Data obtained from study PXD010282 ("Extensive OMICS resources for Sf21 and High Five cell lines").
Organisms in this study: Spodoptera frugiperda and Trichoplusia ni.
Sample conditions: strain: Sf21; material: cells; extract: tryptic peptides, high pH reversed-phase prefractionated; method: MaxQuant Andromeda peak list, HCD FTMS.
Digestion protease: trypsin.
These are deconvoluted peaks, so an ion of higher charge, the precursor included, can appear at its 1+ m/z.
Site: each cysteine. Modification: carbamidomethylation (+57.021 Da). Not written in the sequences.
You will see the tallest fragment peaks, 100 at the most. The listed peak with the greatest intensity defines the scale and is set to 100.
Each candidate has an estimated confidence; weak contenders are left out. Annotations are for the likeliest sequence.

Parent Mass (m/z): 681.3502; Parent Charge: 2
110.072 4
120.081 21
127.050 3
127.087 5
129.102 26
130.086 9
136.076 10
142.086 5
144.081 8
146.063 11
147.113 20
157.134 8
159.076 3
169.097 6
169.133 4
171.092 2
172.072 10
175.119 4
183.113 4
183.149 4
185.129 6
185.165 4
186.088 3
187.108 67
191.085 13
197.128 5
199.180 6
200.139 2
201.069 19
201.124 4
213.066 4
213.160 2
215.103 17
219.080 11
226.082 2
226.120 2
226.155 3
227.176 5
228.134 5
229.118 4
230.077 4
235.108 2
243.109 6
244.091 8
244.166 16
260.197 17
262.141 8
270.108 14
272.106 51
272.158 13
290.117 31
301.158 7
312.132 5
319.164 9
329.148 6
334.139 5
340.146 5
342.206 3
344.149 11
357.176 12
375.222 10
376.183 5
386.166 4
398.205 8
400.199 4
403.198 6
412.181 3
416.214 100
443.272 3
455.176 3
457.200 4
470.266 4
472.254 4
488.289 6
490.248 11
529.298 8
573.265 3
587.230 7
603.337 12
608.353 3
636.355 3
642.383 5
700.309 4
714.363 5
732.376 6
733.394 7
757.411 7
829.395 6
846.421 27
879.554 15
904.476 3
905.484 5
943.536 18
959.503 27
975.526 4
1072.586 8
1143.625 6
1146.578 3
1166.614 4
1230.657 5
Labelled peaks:
- 147.113: y1 +K
- 260.197: y2 +L
- 375.222: y3 +D
- 490.248: y4 +D
- 603.337: y5 +L
- 732.376: y6 +E
- 846.421: y7 +N
- 959.503: y8 +L
- 1072.586: y9 +L
- 1143.625: y10 +A
- 1230.657: y11 +S
- 219.080: b2 +MS
- 290.117: b3 +A
- 403.198: b4 +L
- 129.102: y1-H2O
- 130.086: y1-NH3
- 714.363: y6-H2O
- 829.395: y7-NH3
- 201.069: b2-H2O
- 272.106: b3-H2O
- 191.085: a2
- 272.158: internal-SAL
- 357.176: internal-LNE
Possible peptides:
#1 MSALLNELDDLK	0.99
Mods: none; Chemical formula: C58H100N14O21S; Backbone bonds with an ion: 11 of 11; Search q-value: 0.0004; Neutral mass: 1360.686 Da; Termini: one end was not made by the enzyme; Order not fixed by the main ion series: none